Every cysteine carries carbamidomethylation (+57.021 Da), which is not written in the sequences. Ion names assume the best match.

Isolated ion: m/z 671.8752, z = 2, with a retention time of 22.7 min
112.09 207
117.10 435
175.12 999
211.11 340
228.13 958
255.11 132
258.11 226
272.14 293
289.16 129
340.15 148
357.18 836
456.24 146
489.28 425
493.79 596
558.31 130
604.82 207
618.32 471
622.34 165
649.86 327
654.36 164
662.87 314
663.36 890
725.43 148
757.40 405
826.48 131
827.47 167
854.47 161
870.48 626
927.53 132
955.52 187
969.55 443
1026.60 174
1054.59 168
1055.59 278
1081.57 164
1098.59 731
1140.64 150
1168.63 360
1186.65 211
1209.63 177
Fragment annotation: y1 at 175.12, y2 at 289.16, y4 at 489.28, y5 at 618.32, y8^2 at 493.79, y9^2 at 558.31, y10^2 at 622.34, b2 at 228.13, b3 at 357.18, b4 at 456.24, b6 at 725.43, b7 at 854.47, b8 at 955.52, b9 at 1054.59, b10 at 1168.63, y2-NH3 at 272.14, y6-NH3 at 757.40, y7-NH3 at 870.48, y8-NH3 at 969.55, y9-NH3 at 1098.59, b2-NH3 at 211.11, b3-NH3 at 340.15, a7 at 826.48, a8 at 927.53, a9 at 1026.60, a10 at 1140.64, precursor-H2O^2 at 662.87, precursor-NH3^2 at 663.36, int QE at 258.11, imm. R-NH3 at 112.09
Sequence: VQEVLRETVNR, probability 0.99
Mods: none | Elemental formula: C56H99N19O19 | Precursor mass error: -0.5 ppm | Share of listed intensity explained: 83%

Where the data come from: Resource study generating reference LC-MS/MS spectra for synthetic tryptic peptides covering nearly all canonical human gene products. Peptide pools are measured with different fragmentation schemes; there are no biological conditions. Recorded for this sample: run type: standard. Precursor fragmentation: HCD. No biological sample was used; the peptides were synthesised.